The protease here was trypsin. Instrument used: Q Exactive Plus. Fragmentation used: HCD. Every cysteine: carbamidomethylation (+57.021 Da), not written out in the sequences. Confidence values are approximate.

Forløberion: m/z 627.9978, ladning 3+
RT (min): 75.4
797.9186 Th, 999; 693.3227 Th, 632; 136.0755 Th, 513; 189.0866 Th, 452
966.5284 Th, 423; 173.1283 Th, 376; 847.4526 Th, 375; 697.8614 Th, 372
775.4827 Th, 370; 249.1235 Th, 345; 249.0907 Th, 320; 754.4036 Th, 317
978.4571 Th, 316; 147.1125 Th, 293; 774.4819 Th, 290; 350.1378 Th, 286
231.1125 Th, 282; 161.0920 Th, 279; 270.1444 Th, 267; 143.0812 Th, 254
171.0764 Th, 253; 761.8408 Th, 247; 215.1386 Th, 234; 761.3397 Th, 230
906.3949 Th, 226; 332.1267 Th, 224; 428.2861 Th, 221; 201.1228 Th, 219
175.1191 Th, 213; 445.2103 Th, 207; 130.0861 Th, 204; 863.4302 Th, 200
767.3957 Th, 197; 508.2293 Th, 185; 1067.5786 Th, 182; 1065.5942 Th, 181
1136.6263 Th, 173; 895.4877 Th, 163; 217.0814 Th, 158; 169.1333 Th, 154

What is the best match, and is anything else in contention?
1. STVSIEEAVAKKEESFK - 99%

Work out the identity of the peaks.
y_14²⁺ (797.9186); b_2 (189.0866); y_8 (966.5284); TV-CO internal (173.1283); y_15²⁺ (847.4526); y_12²⁺ (697.8614); y_13²⁺ (754.4036); y_1 (147.1125); a_2 (161.0920); b_3-H2O (270.1444); b_2-H2O (171.0764); TV internal (201.1228); y_1-NH3 (130.0861); y_6 (767.3957); y_9 (1065.5942); y_10 (1136.6263); y_7 (895.4877); ES internal (217.0814)

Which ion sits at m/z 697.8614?
Peak m/z 697.8614 -> y_12²⁺: the last 12 residues (EEAVAKKEESFK), charge 2+.